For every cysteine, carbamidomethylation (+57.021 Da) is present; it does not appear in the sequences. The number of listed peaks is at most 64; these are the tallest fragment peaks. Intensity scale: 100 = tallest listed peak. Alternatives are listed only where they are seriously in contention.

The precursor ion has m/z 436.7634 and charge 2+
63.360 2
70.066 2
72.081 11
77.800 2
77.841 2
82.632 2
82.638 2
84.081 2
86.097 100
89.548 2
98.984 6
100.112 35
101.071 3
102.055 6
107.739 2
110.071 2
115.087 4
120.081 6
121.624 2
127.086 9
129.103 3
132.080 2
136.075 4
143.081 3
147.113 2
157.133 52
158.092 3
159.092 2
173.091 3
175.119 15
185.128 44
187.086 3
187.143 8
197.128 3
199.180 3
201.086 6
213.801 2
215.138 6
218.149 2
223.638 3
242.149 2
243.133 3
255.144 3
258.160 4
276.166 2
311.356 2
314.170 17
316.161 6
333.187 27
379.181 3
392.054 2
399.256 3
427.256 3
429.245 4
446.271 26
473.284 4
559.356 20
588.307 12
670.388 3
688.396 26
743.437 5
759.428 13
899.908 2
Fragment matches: 175.119 = y1+, 276.166 = y2+, 333.187 = y3+, 446.271 = y4+, 223.638 = y4++, 559.356 = y5+, 688.396 = y6+, 759.428 = y7+, 185.128 = b2+, 314.170 = b3+, 427.256 = b4+, 158.092 = y1-NH3+, 316.161 = y3-NH3+, 429.245 = y4-NH3+, 670.388 = y6-H2O+, 157.133 = a2+, 399.256 = a4+, 173.091 = int. AE-CO, 201.086 = int. AE, 215.138 = int. EL-CO, 243.133 = int. EL, 86.097 = Imm-L/I, 102.055 = Imm-E
Ranking:
#1 LAELIGTR: 0.99
Mods: none; Theoretical neutral mass: 871.5127 Da; Intensity explained: 70%; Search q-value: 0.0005; Protein match: Phosphotransferase (ASPBRDRAFT_37727, A0A1L9UUM8); Measured neutral mass: 871.512 Da; Residues the ladder does not order: none

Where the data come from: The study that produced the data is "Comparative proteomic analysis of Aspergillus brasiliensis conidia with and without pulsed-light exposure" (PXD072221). The sample material stems from Aspergillus brasiliensis CBS 101740. The sample: strain: CBS 101740; material: conidia; treatment: pulsed light; dose: 1.24 J/cm2. Digestion of the proteins employed trypsin. Instrument of acquisition: Q Exactive HF.